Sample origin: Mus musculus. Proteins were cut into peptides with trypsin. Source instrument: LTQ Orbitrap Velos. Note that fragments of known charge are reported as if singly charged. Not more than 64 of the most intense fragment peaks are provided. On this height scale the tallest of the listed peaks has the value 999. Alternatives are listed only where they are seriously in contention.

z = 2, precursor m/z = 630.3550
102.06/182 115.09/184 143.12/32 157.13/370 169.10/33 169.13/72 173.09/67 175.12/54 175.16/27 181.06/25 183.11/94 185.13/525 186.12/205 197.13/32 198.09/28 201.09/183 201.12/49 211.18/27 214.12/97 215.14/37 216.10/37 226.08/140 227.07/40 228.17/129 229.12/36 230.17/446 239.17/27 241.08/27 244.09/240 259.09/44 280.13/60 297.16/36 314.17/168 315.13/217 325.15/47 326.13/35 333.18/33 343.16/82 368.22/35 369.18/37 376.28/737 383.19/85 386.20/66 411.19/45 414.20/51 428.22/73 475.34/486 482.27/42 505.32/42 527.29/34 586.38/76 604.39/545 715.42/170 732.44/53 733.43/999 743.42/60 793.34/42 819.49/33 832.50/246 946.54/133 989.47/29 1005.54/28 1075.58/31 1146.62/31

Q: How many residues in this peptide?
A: Length: 9 residues.

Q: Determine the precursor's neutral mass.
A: A neutral mass of 1258.695 Da follows from (m/z − 1.00728) × 2.

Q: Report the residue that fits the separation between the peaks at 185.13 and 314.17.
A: The separation is 129.04, consistent with glutamate (E) at residue mass 129.04.

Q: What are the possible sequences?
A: IAENVEEVK[TMT6plex]
Posterior probability: 99%
Competing matches: none found

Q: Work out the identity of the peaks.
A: 102.06 (Imm-E), 157.13 (a2), 173.09 (internal AE-CO), 185.13 (b2), 186.12 (internal NV-CO), 201.09 (internal AE), 201.12 (internal VE-CO), 214.12 (internal NV), 216.10 (internal EN-CO), 226.08 (internal EN-H2O), 229.12 (internal VE), 230.17 (cleaved tag), 241.08 (internal EE-H2O), 244.09 (internal EN), 259.09 (internal EE), 314.17 (b3), 315.13 (internal AEN), 325.15 (internal ENV-H2O), 343.16 (internal ENV), 376.28 (y1), 411.19 (b4-NH3), 414.20 (internal AENV), 428.22 (b4), 475.34 (y2), 527.29 (b5), 586.38 (y3-H2O), 604.39 (y3), 715.42 (y4-H2O), 733.43 (y4), 832.50 (y5), 946.54 (y6), 1075.58 (y7), 1146.62 (y8)

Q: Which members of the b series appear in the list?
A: b2, b3, b4 and b5.

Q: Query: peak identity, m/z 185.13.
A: m/z 185.13 is assigned as b2, that is, the first 2 residues (IA), charge 1+.